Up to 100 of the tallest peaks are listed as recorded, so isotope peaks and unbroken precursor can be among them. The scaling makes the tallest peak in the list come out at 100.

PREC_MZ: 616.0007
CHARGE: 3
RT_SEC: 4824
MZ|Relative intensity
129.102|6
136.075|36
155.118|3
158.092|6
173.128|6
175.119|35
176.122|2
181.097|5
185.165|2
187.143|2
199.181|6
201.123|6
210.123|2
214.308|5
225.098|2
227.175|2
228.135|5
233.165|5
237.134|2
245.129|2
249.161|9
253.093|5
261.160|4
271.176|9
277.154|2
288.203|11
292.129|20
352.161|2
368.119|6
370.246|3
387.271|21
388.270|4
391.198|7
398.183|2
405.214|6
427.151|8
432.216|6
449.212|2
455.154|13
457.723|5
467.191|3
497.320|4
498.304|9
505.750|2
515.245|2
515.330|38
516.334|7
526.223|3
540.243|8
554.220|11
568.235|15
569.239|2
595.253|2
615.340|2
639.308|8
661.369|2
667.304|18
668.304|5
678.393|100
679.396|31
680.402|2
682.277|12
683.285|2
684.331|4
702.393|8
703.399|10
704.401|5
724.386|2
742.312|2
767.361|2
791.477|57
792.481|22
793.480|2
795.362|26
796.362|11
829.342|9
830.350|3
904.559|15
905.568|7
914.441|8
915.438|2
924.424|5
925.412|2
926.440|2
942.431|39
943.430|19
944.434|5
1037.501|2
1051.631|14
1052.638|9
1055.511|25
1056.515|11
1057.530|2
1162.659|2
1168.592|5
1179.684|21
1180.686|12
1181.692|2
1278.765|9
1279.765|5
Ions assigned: 678.393 y5, 791.477 y6, 942.431 b8, 515.330 y4, 136.075 immonium Y, 175.119 y1, 679.396 y5+i, 795.362 b7, 1055.511 b9, 792.481 y6+i, 1179.684 y9, 387.271 y3, 292.129 int. YQ, 943.430 b8+i, 667.304 b6, 904.559 y7, 568.235 b5, 1051.631 y8, 455.154 int. SDDH, 1180.686 y9+i, 288.203 y2, 1056.515 b9+i, 796.362 b7+i, 271.176 y2-17, 1278.765 y10, 498.304 y4-17, 1052.638 y8+i, 249.161 int. IY-28, 540.243 a5, 914.441 a8, 639.308 a6, 516.334 y4+i, 391.198 int. YQV, 905.568 y7+i, 173.128 a2, 201.123 b2, 368.119 int. DDH, 405.214 int. IYQ, 199.181 int. LI-28, 158.092 y1-17, 253.093 int. DH, 233.165 int. FL-28, 228.135 int. VQ, 924.424 b8-18, 668.304 b6+i, 1168.592 b10, 1279.765 y10+i, 944.434 b8+2i, 497.320 y4-18, 261.160 int. FL, 370.246 y3-17, 467.191 int. DDHV, 398.183 b7^2, 569.239 b5+i, 352.161 int. DHV, 680.402 y5+2i, 915.438 a8+i, 1181.692 y9+2i, 793.480 y6+2i, 1037.501 b9-18, 661.369 y5-17, 227.175 int. LI, 925.412 b8-17, 1162.659 y9-17, 176.122 y1+i, 277.154 int. IY, 225.098 int. DH-28, 237.134 int. HV
Peptide: LSDDHVQFLIYQVLR
Probability correct: 99%
Elemental formula: C85H132N22O24
Calculated monoisotopic mass: 1844.9785 Da
Error: +1.0 ppm
Matched intensity: 86%
Measured neutral mass: 1844.980 Da
Order taken from the database: L1-S2, D3-H5

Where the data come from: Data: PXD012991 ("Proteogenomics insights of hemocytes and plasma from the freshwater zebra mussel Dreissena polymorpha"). Sample origin: Dreissena polymorpha. The proteins had been digested by trypsin. The measurements were made on Q Exactive.